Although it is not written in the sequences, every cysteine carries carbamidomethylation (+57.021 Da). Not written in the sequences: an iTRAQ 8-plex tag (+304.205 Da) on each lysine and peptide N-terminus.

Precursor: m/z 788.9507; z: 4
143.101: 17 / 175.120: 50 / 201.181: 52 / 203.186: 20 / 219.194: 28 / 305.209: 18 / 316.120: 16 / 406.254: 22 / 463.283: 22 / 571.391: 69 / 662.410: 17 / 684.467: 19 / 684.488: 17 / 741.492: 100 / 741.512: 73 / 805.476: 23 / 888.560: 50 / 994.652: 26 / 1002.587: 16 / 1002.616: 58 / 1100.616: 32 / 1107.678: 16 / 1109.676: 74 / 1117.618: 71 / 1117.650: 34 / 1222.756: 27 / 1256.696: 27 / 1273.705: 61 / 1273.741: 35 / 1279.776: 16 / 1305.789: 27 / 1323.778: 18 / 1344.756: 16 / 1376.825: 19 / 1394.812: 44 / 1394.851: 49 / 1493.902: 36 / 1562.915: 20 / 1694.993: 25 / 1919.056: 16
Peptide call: TGVKDLTAVSNNAGVDNFGLGLLLR
How sure: 0.99
Modifications: only the fixed ones
Formula: C125[13C]14H234N38[15N]2O42
Monoisotopic mass: 3151.7815 Da
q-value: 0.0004
Protein match: Succinyl-CoA:3-ketoacid coenzyme A transferase 1, mitochondrial (Oxct1, Q9D0K2)
Position in protein: 80-104
Species: Mus musculus
Stretches of unproven order: V3-K4, S10-N11, G14-V15, G21-L24
Ions assigned: {"y7": 741.492, "b5": 1109.676, "y5": 571.391, "y9": 1002.616, "y8": 888.560, "y1": 175.120, "b8": 1394.851, "b9": 1493.902, "y12": 1273.741, "y10": 1117.650, "y10-NH3": 1100.616, "b6": 1222.756, "b7-H2O": 1305.789, "y12-NH3": 1256.696, "b4": 994.652, "b11": 1694.993, "b2": 463.283, "b1": 406.254, "b10-H2O": 1562.915, "b8-H2O": 1376.825, "y6": 684.467, "b7++": 662.410, "y13": 1344.756, "b14-H2O": 1919.056}

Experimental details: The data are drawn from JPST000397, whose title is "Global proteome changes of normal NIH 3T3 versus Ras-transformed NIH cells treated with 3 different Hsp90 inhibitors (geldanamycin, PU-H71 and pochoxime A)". The sample was sourced from Mus musculus. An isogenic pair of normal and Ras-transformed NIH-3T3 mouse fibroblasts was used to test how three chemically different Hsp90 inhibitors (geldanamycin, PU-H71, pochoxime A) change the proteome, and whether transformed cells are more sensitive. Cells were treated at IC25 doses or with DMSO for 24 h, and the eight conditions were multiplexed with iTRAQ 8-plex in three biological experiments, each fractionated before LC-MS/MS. Sample details: material: cultured fibroblast cells; time: 24 h treatment; medium: DMEM with 10% fetal bovine serum; mixed in run: normal NIH-3T3 and Ras-transformed NIH-3T3 cells treated with vehicle (DMSO), geldanamycin, PU-H71 or pochoxime A. The protein sample was treated with trypsin for digestion. Instrument: TripleTOF 5600.